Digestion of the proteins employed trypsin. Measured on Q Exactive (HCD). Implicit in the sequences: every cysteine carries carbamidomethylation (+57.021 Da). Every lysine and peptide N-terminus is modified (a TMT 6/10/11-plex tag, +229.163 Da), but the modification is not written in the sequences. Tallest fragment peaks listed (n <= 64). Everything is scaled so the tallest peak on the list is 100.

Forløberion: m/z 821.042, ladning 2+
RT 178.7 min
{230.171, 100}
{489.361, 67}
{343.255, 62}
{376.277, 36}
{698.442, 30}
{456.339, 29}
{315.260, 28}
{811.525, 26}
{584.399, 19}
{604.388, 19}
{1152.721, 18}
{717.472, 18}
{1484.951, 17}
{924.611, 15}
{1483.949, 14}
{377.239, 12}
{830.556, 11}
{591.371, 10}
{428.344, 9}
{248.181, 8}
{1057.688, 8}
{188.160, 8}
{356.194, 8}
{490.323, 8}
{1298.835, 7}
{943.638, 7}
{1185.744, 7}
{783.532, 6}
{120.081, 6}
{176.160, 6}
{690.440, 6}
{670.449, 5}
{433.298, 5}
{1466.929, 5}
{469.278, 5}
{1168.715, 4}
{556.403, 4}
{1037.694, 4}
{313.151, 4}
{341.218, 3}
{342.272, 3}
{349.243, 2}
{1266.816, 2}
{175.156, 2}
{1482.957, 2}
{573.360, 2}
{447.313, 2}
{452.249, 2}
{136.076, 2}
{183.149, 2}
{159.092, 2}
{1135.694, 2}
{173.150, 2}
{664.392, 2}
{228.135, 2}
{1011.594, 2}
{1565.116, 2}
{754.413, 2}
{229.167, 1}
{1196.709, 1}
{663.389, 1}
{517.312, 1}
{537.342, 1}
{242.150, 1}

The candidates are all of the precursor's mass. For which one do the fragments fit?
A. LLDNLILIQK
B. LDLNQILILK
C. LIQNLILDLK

Choice C, LIQNLILDLK. Matches among the b and y ions: 5 for A, 5 for B and 17 for C.

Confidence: 99%
Peak assignments: 228.135 [internal-NL]; 230.171 [cleaved tag]; 242.150 [internal-IQ]; 315.260 [a_1]; 341.218 [internal-NLI]; 343.255 [b_1]; 356.194 [internal-IQN]; 376.277 [y_1]; 428.344 [a_2]; 456.339 [b_2]; 469.278 [internal-IQNL]; 489.361 [y_2]; 556.403 [a_3]; 584.399 [b_3]; 604.388 [y_3]; 670.449 [a_4]; 698.442 [b_4]; 717.472 [y_4]; 783.532 [a_5]; 811.525 [b_5]; 830.556 [y_5]; 924.611 [b_6]; 943.638 [y_6]; 1037.694 [b_7]; 1057.688 [y_7]; 1135.694 [b_8-NH3]; 1152.721 [b_8]; 1168.715 [y_8-NH3]; 1185.744 [y_8]; 1298.835 [y_9]